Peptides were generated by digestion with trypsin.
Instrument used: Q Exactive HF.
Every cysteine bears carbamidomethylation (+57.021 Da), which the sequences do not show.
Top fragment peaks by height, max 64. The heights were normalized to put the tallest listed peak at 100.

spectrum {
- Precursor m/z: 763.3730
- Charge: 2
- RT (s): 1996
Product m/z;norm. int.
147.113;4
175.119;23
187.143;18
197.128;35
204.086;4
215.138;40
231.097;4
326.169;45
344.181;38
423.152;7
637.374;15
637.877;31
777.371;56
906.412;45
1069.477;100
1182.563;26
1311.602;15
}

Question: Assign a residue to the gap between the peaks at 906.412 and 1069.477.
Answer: The residue mass of tyrosine (Y) is 163.063, which matches the gap of 163.065.

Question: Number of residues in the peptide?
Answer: A total of 13 residues.

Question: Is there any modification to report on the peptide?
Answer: Yes, it bears deamidation on Q12.

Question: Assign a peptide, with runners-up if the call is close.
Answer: ITEIYEGTSEVQ[Deamidated]R
Match probability: 0.90

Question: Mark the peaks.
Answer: y9 (1069.477) | y7 (777.371) | y8 (906.412) | b3-18 (326.169) | b2 (215.138) | b3 (344.181) | b2-18 (197.128) | y10 (1182.563) | y1 (175.119) | a2 (187.143) | y11 (1311.602) | TE internal (231.097)

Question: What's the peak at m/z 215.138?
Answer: The ion b2 gives the peak at m/z 215.138; it corresponds to the first 2 residues (IT), charge 1+.